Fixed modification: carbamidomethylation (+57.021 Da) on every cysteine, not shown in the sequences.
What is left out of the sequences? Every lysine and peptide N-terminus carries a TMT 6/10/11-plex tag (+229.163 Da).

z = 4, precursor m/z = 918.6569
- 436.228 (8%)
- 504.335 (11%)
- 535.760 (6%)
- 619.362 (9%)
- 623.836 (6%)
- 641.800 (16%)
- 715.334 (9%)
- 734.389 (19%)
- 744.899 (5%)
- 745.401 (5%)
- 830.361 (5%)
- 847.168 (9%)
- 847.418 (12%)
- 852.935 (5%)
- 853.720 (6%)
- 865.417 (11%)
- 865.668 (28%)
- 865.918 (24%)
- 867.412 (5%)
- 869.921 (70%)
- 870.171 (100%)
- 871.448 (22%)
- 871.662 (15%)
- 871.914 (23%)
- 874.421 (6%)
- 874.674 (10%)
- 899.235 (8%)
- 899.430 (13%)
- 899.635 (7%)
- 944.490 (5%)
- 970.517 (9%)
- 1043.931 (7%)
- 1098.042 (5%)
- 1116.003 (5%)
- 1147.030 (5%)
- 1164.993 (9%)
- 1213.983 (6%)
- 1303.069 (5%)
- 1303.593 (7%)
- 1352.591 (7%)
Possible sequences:
#1 YNYERDET[Phospho]FCS[Phospho]LTDLEYIVHDDQK (moderate)
#2 YNYERDET[Phospho]FCSLT[Phospho]DLEYIVHDDQK (very weak)
The fragments leave the site open.
Source protein: Uncharacterized protein (PF3D7_1217500, Q8I5N3)
Neutral mass: 3670.598 Da
Interpreted peaks under the best match: 504.335: y2 | 619.362: y3 | 734.389: y4 | 871.448: y5 | 436.228: y5^2 | 970.517: y6 | 623.836: y8^2 | 744.899: y10^2 | 852.935: y12^2 | 535.760: b6^2 | 641.800: b8-H3PO4^2 | 715.334: b9-H3PO4^2 | 745.401: y10^2 iso1

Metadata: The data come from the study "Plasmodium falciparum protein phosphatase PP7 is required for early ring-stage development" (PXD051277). This sample is of Plasmodium falciparum 3D7 origin. Sample conditions: strain: 3D7 DiCre PP7-HA:loxP; material: schizonts (saponin-lysed parasite pellet); medium: RPMI 1640 with Albumax II in human erythrocytes; extract: SMOAC phosphopeptide enrichment, basic reversed-phase fractionation; tmt channels: vehicle (DMSO) vs rapamycin-induced PP7 disruption, 5 each; fraction: fraction 4. Proteins were digested with trypsin. Tandem mass spectra were obtained on Orbitrap Eclipse by means of CID fragmentation.